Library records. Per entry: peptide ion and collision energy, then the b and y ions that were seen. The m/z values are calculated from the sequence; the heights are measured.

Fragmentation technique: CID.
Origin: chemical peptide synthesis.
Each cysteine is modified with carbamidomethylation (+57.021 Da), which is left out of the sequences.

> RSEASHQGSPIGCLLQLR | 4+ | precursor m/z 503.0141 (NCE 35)
1. 175.119	4 (y1)
2. 187.095	1 (b3^2)
3. 208.634	2 (y3^2)
4. 222.614	1 (b4^2)
5. 223.442	1 (b6^3)
6. 244.140	1 (b2)
7. 265.176	16 (y4^2)
8. 266.128	1 (b7^3)
9. 266.130	1 (b5^2)
10. 285.135	1 (b8^3)
11. 288.203	16 (y2)
12. 314.146	1 (b9^3)
13. 321.719	12 (y5^2)
14. 334.659	1 (b6^2)
15. 346.497	5 (b10^3)
16. 373.183	2 (b3)
17. 384.191	4 (b11^3)
18. 398.688	2 (b7^2)
19. 401.734	17 (y6^2)
20. 403.199	17 (b12^3)
21. 416.262	47 (y3)
22. 427.199	4 (b8^2)
23. 430.245	21 (y7^2)
24. 444.220	2 (b4)
25. 470.715	16 (b9^2)
26. 494.237	100 (b14^3)
27. 519.242	4 (b10^2)
28. 522.612	3 (y14^3)
29. 529.346	71 (y4)
30. 531.252	4 (b5)
31. 531.932	80 (b15^3)
32. 535.313	3 (y9^2)
33. 546.291	2 (y15^3)
34. 574.618	19 (b16^3)
35. 575.784	38 (b11^2)
36. 589.305	4 (y16^3)
37. 604.294	32 (b12^2)
38. 607.340	3 (y11^2)
39. 612.312	9 (b17^3)
40. 618.316	4 (y17^3)
41. 642.430	27 (y5)
42. 668.311	8 (b6)
43. 671.369	2 (y12^2)
44. 684.310	75 (b13^2)
45. 739.898	1 (y13^2)
46. 740.852	73 (b14^2)
47. 783.414	1 (y14^2)
48. 796.370	1 (b7)
49. 797.394	5 (b15^2)
50. 802.460	4 (y6)
51. 853.391	1 (b8)
52. 859.482	9 (y7)
53. 861.423	7 (b16^2)
54. 883.454	1 (y16^2)
55. 917.965	1 (b17^2)
56. 926.970	1 (y17^2)
57. 940.423	1 (b9)
58. 972.566	1 (y8)
59. 1069.619	1 (y9)
60. 1156.651	1 (y10)

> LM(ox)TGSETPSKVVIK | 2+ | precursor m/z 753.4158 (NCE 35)
1. 260.197	12 (y2)
2. 261.127	8 (b2)
3. 359.265	10 (y3)
4. 362.174	5 (b3)
5. 419.196	2 (b4)
6. 436.284	3 (y8^2)
7. 458.334	11 (y4)
8. 500.806	3 (y9^2)
9. 506.228	3 (b5)
10. 524.753	2 (b10^2)
11. 544.322	2 (y10^2)
12. 572.832	10 (y11^2)
13. 574.287	14 (b11^2)
14. 586.429	5 (y5)
15. 623.356	100 (y12^2)
16. 623.821	100 (b12^2)
17. 635.271	6 (b6)
18. 673.461	7 (y6)
19. 680.363	15 (b13^2)
20. 696.874	33 (y13^2)
21. 736.318	27 (b7)
22. 770.513	45 (y7)
23. 833.371	1 (b8)
24. 871.561	48 (y8)
25. 920.403	3 (b9)
26. 1000.604	17 (y9)
27. 1048.498	8 (b10)
28. 1087.636	15 (y10)
29. 1144.657	23 (y11)
30. 1147.566	14 (b11)
31. 1245.705	61 (y12)
32. 1246.635	72 (b12)
33. 1359.719	18 (b13)
34. 1392.740	1 (y13)

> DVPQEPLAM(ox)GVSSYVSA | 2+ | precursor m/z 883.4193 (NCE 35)
1. 276.155	3 (y3)
2. 439.219	4 (y4)
3. 440.214	6 (b4)
4. 526.251	5 (y5)
5. 569.257	43 (b5)
6. 613.283	30 (y6)
7. 666.309	2 (b6)
8. 712.351	22 (y7)
9. 769.373	25 (y8)
10. 779.393	28 (b7)
11. 850.430	46 (b8)
12. 916.408	28 (y9)
13. 987.445	33 (y10)
14. 997.466	29 (b9)
15. 1054.487	2 (b10)
16. 1100.529	4 (y11)
17. 1153.556	89 (b11)
18. 1197.582	100 (y12)
19. 1240.588	19 (b12)
20. 1326.625	20 (y13)
21. 1327.620	14 (b13)
22. 1454.683	1 (y14)
23. 1490.683	28 (b14)
24. 1551.736	1 (y15)
25. 1589.752	19 (b15)

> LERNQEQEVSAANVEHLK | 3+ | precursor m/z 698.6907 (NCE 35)
1. 199.132	1 (y3^2)
2. 200.121	1 (b3^2)
3. 243.134	4 (b2)
4. 257.143	1 (b4^2)
5. 260.197	2 (y2)
6. 313.187	1 (y5^2)
7. 321.172	1 (b5^2)
8. 370.208	3 (y6^2)
9. 385.693	3 (b6^2)
10. 397.256	8 (y3)
11. 399.235	4 (b3)
12. 405.727	9 (y7^2)
13. 441.246	12 (y8^2)
14. 449.723	13 (b7^2)
15. 484.762	12 (y9^2)
16. 513.278	6 (b4)
17. 514.244	34 (b8^2)
18. 526.298	22 (y4)
19. 534.296	15 (y10^2)
20. 563.778	26 (b9^2)
21. 598.817	25 (y11^2)
22. 607.294	19 (b10^2)
23. 625.367	22 (y5)
24. 641.337	12 (b5)
25. 642.813	14 (b11^2)
26. 662.846	11 (y12^2)
27. 678.331	34 (b12^2)
28. 727.368	3 (y13^2)
29. 735.353	9 (b13^2)
30. 739.410	44 (y6)
31. 770.379	17 (b6)
32. 791.397	5 (y14^2)
33. 810.447	58 (y7)
34. 848.418	3 (y15^2)
35. 849.408	7 (b15^2)
36. 881.484	43 (y8)
37. 898.438	13 (b7)
38. 926.469	6 (y16^2)
39. 968.516	100 (y9)
40. 974.480	29 (b17^2)
41. 990.990	1 (y17^2)
42. 1027.480	25 (b8)
43. 1067.584	15 (y10)
44. 1126.549	13 (b9)
45. 1196.627	5 (y11)
46. 1213.581	3 (b10)
47. 1284.618	2 (b11)
48. 1324.686	1 (y12)
49. 1355.655	1 (b12)
50. 1469.698	1 (b13)
51. 1568.766	1 (b14)
52. 1695.830	1 (y15)
53. 1697.809	1 (b15)

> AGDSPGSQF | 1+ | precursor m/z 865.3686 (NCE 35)
1. 294.145	1 (y2)
2. 331.125	1 (b4)
3. 381.177	1 (y3)
4. 428.178	1 (b5)
5. 438.198	1 (y4)
6. 485.199	1 (b6)
7. 535.251	100 (y5)
8. 572.231	9 (b7)
9. 622.283	16 (y6)
10. 700.290	34 (b8)
11. 737.310	1 (y7)
12. 794.332	1 (y8)

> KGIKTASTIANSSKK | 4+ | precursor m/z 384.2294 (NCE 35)
1. 121.418	1 (y3^3)
2. 138.108	1 (y2^2)
3. 143.106	1 (b4^3)
4. 147.113	4 (y1)
5. 181.624	1 (y3^2)
6. 186.124	2 (b2)
7. 188.443	1 (y5^3)
8. 200.467	1 (b6^3)
9. 212.122	1 (y6^3)
10. 225.140	8 (y4^2)
11. 263.161	1 (b8^3)
12. 264.679	3 (b5^2)
13. 275.208	2 (y2)
14. 282.161	14 (y5^2)
15. 283.499	2 (y8^3)
16. 299.208	4 (b3)
17. 300.197	3 (b6^2)
18. 300.855	2 (b9^3)
19. 312.510	1 (y9^3)
20. 317.680	8 (y6^2)
21. 324.534	2 (b10^3)
22. 343.713	3 (b7^2)
23. 362.240	12 (y3)
24. 362.549	12 (b11^3)
25. 369.872	7 (y11^3)
26. 374.222	2 (y7^2)
27. 391.559	2 (b12^3)
28. 394.237	3 (b8^2)
29. 412.570	4 (y12^3)
30. 420.570	9 (b13^3)
31. 424.745	8 (y8^2)
32. 427.303	23 (b4)
33. 449.272	17 (y4)
34. 450.265	16 (y13^3)
35. 450.779	16 (b9^2)
36. 468.261	28 (y9^2)
37. 469.272	100 (y14^3)
38. 486.298	19 (b10^2)
39. 503.780	9 (y10^2)
40. 528.350	2 (b5)
41. 543.319	5 (b11^2)
42. 554.304	6 (y11^2)
43. 563.315	15 (y5)
44. 586.835	1 (b12^2)
45. 599.388	2 (b6)
46. 618.351	6 (y12^2)
47. 630.351	1 (b13^2)
48. 634.352	7 (y6)
49. 686.420	1 (b7)
50. 694.399	1 (b14^2)
51. 703.404	1 (y14^2)
52. 747.436	1 (y7)
53. 787.467	1 (b8)
54. 848.484	1 (y8)
55. 900.551	1 (b9)
56. 935.516	1 (y9)
57. 971.588	1 (b10)

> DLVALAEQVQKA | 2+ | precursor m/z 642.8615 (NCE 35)
1. 218.150	7 (y2)
2. 229.118	2 (b2)
3. 328.187	7 (b3)
4. 346.208	3 (y3)
5. 387.211	1 (y7^2)
6. 399.224	6 (b4)
7. 443.753	1 (y8^2)
8. 445.277	4 (y4)
9. 479.272	1 (y9^2)
10. 512.308	16 (b5)
11. 528.806	1 (y10^2)
12. 573.336	3 (y5)
13. 583.345	18 (b6)
14. 585.348	1 (y11^2)
15. 598.338	100 (b11^2)
16. 702.378	6 (y6)
17. 712.388	9 (b7)
18. 773.415	9 (y7)
19. 840.446	9 (b8)
20. 886.499	3 (y8)
21. 939.515	20 (b9)
22. 957.536	5 (y9)
23. 1056.605	1 (y10)
24. 1067.573	38 (b10)
25. 1169.689	1 (y11)
26. 1195.668	1 (b11)

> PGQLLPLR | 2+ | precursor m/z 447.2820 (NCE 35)
1. 155.081	8 (b2)
2. 175.119	5 (y1)
3. 249.674	1 (y4^2)
4. 283.140	47 (b3)
5. 288.203	3 (y2)
6. 306.216	1 (y5^2)
7. 370.245	9 (y6^2)
8. 385.256	100 (y3)
9. 396.224	33 (b4)
10. 398.756	2 (y7^2)
11. 498.340	71 (y4)
12. 509.308	40 (b5)
13. 606.361	2 (b6)
14. 611.424	61 (y5)
15. 719.445	3 (b7)
16. 739.482	20 (y6)
17. 796.504	25 (y7)

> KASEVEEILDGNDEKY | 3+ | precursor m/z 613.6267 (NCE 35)
1. 182.081	4 (y1)
2. 200.139	1 (b2)
3. 258.145	1 (b5^2)
4. 287.171	1 (b3)
5. 310.176	4 (y2)
6. 322.666	1 (b6^2)
7. 334.648	1 (y5^2)
8. 363.159	1 (y6^2)
9. 387.187	2 (b7^2)
10. 416.214	1 (b4)
11. 420.672	4 (y7^2)
12. 439.219	2 (y3)
13. 443.729	8 (b8^2)
14. 477.214	8 (y8^2)
15. 500.271	10 (b9^2)
16. 515.282	3 (b5)
17. 533.756	1 (y9^2)
18. 554.246	2 (y4)
19. 557.785	18 (b10^2)
20. 586.296	3 (b11^2)
21. 598.278	2 (y10^2)
22. 643.317	2 (b12^2)
23. 644.325	2 (b6)
24. 662.799	1 (y11^2)
25. 668.289	2 (y5)
26. 700.831	3 (b13^2)
27. 725.310	11 (y6)
28. 765.352	17 (b14^2)
29. 773.368	9 (b7)
30. 776.854	1 (y13^2)
31. 829.399	100 (b15^2)
32. 840.337	20 (y7)
33. 855.889	1 (y15^2)
34. 886.452	13 (b8)
35. 953.421	5 (y8)
36. 999.536	3 (b9)
37. 1066.505	1 (y9)
38. 1114.563	1 (b10)
39. 1171.584	1 (b11)
40. 1195.548	1 (y10)
41. 1285.627	1 (b12)
42. 1400.654	1 (b13)
43. 1529.697	1 (b14)

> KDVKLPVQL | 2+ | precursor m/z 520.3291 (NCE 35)
1. 244.129	6 (b2)
2. 260.160	15 (y2)
3. 341.218	1 (b6^2)
4. 343.198	9 (b3)
5. 359.229	1 (y3)
6. 390.753	4 (b7^2)
7. 398.768	3 (y7^2)
8. 454.782	100 (b8^2)
9. 456.282	56 (y4)
10. 471.293	10 (b4)
11. 569.366	12 (y5)
12. 584.377	38 (b5)
13. 681.429	2 (b6)
14. 697.461	9 (y6)
15. 780.498	35 (b7)
16. 796.529	22 (y7)
17. 908.556	2 (b8)
18. 911.556	61 (y8)

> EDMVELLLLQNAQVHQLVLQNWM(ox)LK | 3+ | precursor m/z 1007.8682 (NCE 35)
1. 297.159	1 (y4^2)
2. 354.181	1 (y5^2)
3. 376.117	1 (b3)
4. 407.232	3 (y3)
5. 418.210	1 (y6^2)
6. 475.186	2 (b4)
7. 524.286	1 (y8^2)
8. 593.312	5 (y4)
9. 604.228	2 (b5)
10. 707.354	13 (y5)
11. 713.387	22 (y11^2)
12. 717.312	6 (b6)
13. 762.921	8 (y12^2)
14. 826.951	17 (y13^2)
15. 830.396	21 (b7)
16. 835.413	17 (y6)
17. 862.469	14 (y14^2)
18. 867.448	3 (b15^2)
19. 919.491	64 (y15^2)
20. 931.477	9 (b16^2)
21. 943.480	34 (b8)
22. 948.497	40 (y7)
23. 983.520	42 (y16^2)
24. 988.019	29 (b17^2)
25. 1037.554	29 (b18^2)
26. 1040.062	100 (y17^2)
27. 1047.566	23 (y8)
28. 1056.565	27 (b9)
29. 1094.096	16 (b19^2)
30. 1096.604	46 (y18^2)
31. 1153.146	42 (y19^2)
32. 1158.125	7 (b20^2)
33. 1160.650	5 (y9)
34. 1184.623	9 (b10)
35. 1209.688	24 (y20^2)
36. 1215.146	9 (b21^2)
37. 1274.209	33 (y21^2)
38. 1288.708	3 (y10)
39. 1298.666	7 (b11)
40. 1308.186	13 (b22^2)
41. 1323.744	9 (y22^2)
42. 1369.703	18 (b12)
43. 1381.704	9 (b23^2)
44. 1425.767	2 (y11)
45. 1438.246	14 (b24^2)
46. 1446.777	1 (y24^2)
47. 1497.762	4 (b13)
48. 1524.836	1 (y12)
49. 1596.830	8 (b14)
50. 1652.894	1 (y13)
51. 1723.931	1 (y14)
52. 1733.889	1 (b15)
53. 1837.974	1 (y15)
54. 1861.948	1 (b16)
55. 1975.032	1 (b17)

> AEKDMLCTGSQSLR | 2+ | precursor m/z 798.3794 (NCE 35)
1. 288.203	2 (y2)
2. 329.182	3 (b3)
3. 375.235	10 (y3)
4. 444.209	15 (b4)
5. 454.716	1 (y8^2)
6. 475.210	1 (b8^2)
7. 503.294	7 (y4)
8. 511.258	1 (y9^2)
9. 547.236	1 (b10^2)
10. 575.249	14 (b5)
11. 590.326	12 (y5)
12. 634.292	1 (y11^2)
13. 647.347	31 (y6)
14. 688.333	36 (b6)
15. 698.340	78 (y12^2)
16. 711.324	1 (b13^2)
17. 748.395	38 (y7)
18. 762.861	13 (y13^2)
19. 848.364	14 (b7)
20. 908.425	100 (y8)
21. 949.412	10 (b8)
22. 1006.433	5 (b9)
23. 1021.510	51 (y9)
24. 1093.465	4 (b10)
25. 1152.550	41 (y10)
26. 1221.524	7 (b11)
27. 1267.577	46 (y11)
28. 1308.556	3 (b12)
29. 1395.672	3 (y12)
30. 1421.640	6 (b13)

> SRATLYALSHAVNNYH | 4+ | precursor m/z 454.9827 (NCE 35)
1. 156.077	6 (y1)
2. 158.092	1 (b3^2)
3. 160.074	1 (y2^2)
4. 208.616	1 (b4^2)
5. 217.095	1 (y3^2)
6. 244.140	1 (b2)
7. 265.158	6 (b5^2)
8. 274.117	1 (y4^2)
9. 285.468	1 (y7^3)
10. 314.479	1 (y8^3)
11. 315.178	2 (b3)
12. 319.140	1 (y2)
13. 323.651	2 (y5^2)
14. 346.690	25 (b6^2)
15. 352.174	8 (y9^3)
16. 359.169	4 (y6^2)
17. 367.533	2 (b10^3)
18. 375.853	35 (y10^3)
19. 382.208	17 (b7^2)
20. 391.212	1 (b11^3)
21. 416.225	8 (b4)
22. 424.235	11 (b12^3)
23. 427.699	6 (y7^2)
24. 430.207	100 (y11^3)
25. 433.183	6 (y3)
26. 438.751	12 (b8^2)
27. 462.249	1 (b13^3)
28. 467.902	7 (y12^3)
29. 471.215	24 (y8^2)
30. 482.267	2 (b9^2)
31. 500.264	3 (b14^3)
32. 525.263	2 (y14^3)
33. 527.757	48 (y9^2)
34. 529.309	48 (b5)
35. 547.226	10 (y4)
36. 550.796	5 (b10^2)
37. 554.618	8 (b15^3)
38. 563.275	94 (y10^2)
39. 577.297	2 (y15^3)
40. 586.315	13 (b11^2)
41. 635.849	3 (b12^2)
42. 644.807	34 (y11^2)
43. 646.294	5 (y5)
44. 692.373	12 (b6)
45. 701.349	1 (y12^2)
46. 717.331	1 (y6)
47. 763.410	3 (b7)
48. 787.392	1 (y14^2)
49. 831.423	1 (b15^2)
50. 854.390	1 (y7)
51. 865.442	1 (y15^2)
52. 876.494	1 (b8)
53. 1171.622	1 (b11)

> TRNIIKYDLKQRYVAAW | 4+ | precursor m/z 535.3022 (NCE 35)
1. 186.603	1 (b3^2)
2. 205.097	35 (y1)
3. 243.145	1 (b4^2)
4. 258.156	2 (b2)
5. 276.134	13 (y2)
6. 297.180	1 (b7^3)
7. 299.687	1 (b5^2)
8. 335.522	1 (b8^3)
9. 341.191	1 (y8^3)
10. 347.171	2 (y3)
11. 363.735	1 (b6^2)
12. 372.199	2 (b3)
13. 378.885	1 (y9^3)
14. 417.228	1 (y10^3)
15. 445.266	6 (b7^2)
16. 446.240	2 (y4)
17. 447.235	2 (y7^2)
18. 458.602	2 (b11^3)
19. 471.582	3 (y11^3)
20. 485.283	13 (b4)
21. 510.635	1 (b12^3)
22. 511.283	7 (y8^2)
23. 514.281	4 (y12^3)
24. 559.322	6 (b9^2)
25. 564.990	5 (b13^3)
26. 567.825	41 (y9^2)
27. 598.367	100 (b5)
28. 623.369	9 (b10^2)
29. 625.338	4 (y10^2)
30. 627.684	3 (y15^3)
31. 679.718	1 (y16^3)
32. 706.870	10 (y11^2)
33. 726.462	7 (b6)
34. 765.404	2 (y6)
35. 765.449	2 (b12^2)
36. 770.917	12 (y12^2)
37. 827.459	2 (y13^2)
38. 846.981	1 (b13^2)
39. 889.525	1 (b7)
40. 893.463	4 (y7)
41. 896.515	3 (b14^2)
42. 967.552	1 (b16^2)
43. 1004.552	2 (b8)
44. 1021.558	1 (y8)
45. 1117.636	1 (b9)
46. 1134.642	1 (y9)
47. 1245.731	1 (b10)